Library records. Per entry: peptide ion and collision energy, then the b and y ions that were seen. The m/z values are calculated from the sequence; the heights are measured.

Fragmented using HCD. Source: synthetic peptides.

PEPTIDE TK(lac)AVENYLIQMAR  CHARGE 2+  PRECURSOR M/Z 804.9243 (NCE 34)
175.119 138 y1
246.156 51 y2
302.171 559 b2
373.208 634 b3
377.197 87 y3
472.277 61 b4
505.255 190 y4
601.319 24 b5
618.339 165 y5
731.423 213 y6
878.425 23 b7
894.487 160 y7
991.509 46 b8
1008.530 373 y8
1137.572 724 y9
1236.641 526 y10
1307.678 999 y11

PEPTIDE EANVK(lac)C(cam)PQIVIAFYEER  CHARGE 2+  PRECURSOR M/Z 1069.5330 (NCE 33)
175.119 101 y1
201.087 71 b2
304.162 105 y2
315.130 303 b3
414.198 118 b4
433.204 46 y3
570.308 9 y9^2
596.267 83 y4
614.314 83 b5
743.336 114 y5
814.373 221 y6
871.398 221 b7
927.457 183 y7
1026.526 236 y8
1139.609 81 y9
1267.668 53 y10
1324.693 53 b11
1364.721 999 y11

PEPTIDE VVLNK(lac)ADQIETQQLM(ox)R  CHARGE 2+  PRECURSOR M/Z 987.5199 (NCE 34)
175.119 596 y1
199.144 999 b2
312.228 293 b3
322.154 235 y2
426.271 282 b4
435.238 274 y3
563.297 287 y4
626.387 361 b5
691.356 210 y5
697.424 98 b6
792.403 415 y6
921.446 855 y7
940.510 102 b8
1034.530 478 y8
1162.589 296 y9
1277.615 710 y10
1348.653 949 y11
1548.769 217 y12
1662.812 75 y13
1775.896 61 y14